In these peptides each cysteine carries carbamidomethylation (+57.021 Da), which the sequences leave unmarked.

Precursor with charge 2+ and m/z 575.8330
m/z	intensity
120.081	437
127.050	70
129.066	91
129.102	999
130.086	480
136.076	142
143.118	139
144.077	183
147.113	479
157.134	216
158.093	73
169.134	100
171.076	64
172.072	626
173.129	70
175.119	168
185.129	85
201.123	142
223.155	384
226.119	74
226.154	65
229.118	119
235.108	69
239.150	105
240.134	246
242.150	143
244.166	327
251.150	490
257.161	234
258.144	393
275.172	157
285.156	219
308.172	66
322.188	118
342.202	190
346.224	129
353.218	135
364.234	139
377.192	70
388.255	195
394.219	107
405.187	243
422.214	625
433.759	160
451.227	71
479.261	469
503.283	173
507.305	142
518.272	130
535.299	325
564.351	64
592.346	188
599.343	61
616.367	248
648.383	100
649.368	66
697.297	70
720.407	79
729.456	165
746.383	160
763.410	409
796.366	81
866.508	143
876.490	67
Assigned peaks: 147.113 -> y1, 275.172 -> y2, 388.255 -> y3, 503.283 -> y4, 616.367 -> y5, 729.456 -> y6, 866.508 -> y7, 433.759 -> y7(2+), 172.072 -> b2, 285.156 -> b3, 422.214 -> b4, 535.299 -> b5, 648.383 -> b6, 763.410 -> b7, 876.490 -> b8, 129.102 -> y1-H2O, 130.086 -> y1-NH3, 258.144 -> y2-NH3, 599.343 -> y5-NH3, 405.187 -> b4-NH3, 518.272 -> b5-NH3, 746.383 -> b7-NH3, 144.077 -> a2, 257.161 -> a3, 394.219 -> a4, 507.305 -> a5, 201.123 -> internal ID-CO, 223.155 -> internal IH-CO, 229.118 -> internal ID, 242.150 -> internal LQ, 251.150 -> internal IH, 308.172 -> internal GIH, 342.202 -> internal IID, 364.234 -> internal IHI, 479.261 -> internal HIID
Sequence: NGIHIIDLQK, near certain, 99%
Calculated mass: 1149.6506 Da; Share of listed intensity explained: 72%; Neutral mass: 1149.651 Da; Order not fixed by the main ion series: N1-G2

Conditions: Sample organism: Treponema denticola ATCC 35405. Recorded for this sample: strain: ATCC 35405. The peptides come from proteins digested with trypsin. Instrument: Q Exactive.